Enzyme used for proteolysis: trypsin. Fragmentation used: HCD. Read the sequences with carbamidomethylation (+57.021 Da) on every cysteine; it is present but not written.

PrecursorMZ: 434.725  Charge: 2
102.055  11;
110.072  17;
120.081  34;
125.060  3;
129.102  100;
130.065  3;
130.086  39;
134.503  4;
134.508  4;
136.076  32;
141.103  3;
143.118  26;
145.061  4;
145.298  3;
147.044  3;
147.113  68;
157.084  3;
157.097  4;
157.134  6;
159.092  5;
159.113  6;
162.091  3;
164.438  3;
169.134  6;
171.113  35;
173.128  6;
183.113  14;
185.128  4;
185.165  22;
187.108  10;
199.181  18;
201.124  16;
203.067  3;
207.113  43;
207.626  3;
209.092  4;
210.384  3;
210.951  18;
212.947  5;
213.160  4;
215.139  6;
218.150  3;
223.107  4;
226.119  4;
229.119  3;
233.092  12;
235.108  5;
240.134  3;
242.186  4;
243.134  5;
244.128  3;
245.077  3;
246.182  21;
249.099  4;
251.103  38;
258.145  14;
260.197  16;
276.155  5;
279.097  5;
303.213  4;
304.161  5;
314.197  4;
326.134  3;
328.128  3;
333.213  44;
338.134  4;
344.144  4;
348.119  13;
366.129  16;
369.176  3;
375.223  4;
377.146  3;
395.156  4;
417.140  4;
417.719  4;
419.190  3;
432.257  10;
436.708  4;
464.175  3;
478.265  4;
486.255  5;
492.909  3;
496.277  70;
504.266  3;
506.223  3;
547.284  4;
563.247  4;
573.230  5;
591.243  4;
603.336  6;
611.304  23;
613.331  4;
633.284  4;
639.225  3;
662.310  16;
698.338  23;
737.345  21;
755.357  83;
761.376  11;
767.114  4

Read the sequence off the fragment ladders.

For the precursor at m/z 434.725 in charge state 2+, the neutral mass is 867.435 Da.

y series, read from the C-terminus, starting from water plus a proton (19.018):
y1 147.113: +128.095 = K
y ion 496.277: +349.164 = a stretch that the mass alone does not identify
y ion 611.304: +115.027 = D
y ion 755.357: +144.053 = a gap consistent with G + S
From the last y ion to the whole peptide (MH+): 113.09 = L/I

b series, read from the N-terminus, beginning at a proton (1.007):
b2 201.124: +200.117 = a gap consistent with L/I + S, or T + V
b3 258.145: +57.021 = G

Between the cleavages of b 201.124 and y 755.357, by the precursor mass: 87.03 = S

Partial sequence: LSGD<gap 349.164>K. Leu and Ile weigh the same, so both are written L.

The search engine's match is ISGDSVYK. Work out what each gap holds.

Gap 349.164 -> SVY (349.164)
Calculated mass 867.434 Da; observed 867.435 Da.

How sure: 90%
Identified fragments: 147.113 = y1; 496.277 = y4; 611.304 = y5; 755.357 = y7; 201.124 = b2; 258.145 = b3; 129.102 = y1-18; 130.086 = y1-17; 478.265 = y4-18; 737.345 = y7-18; 369.176 = y7-18^2; 183.113 = b2-18; 240.134 = b3-18; 173.128 = a2; 136.076 = imm Y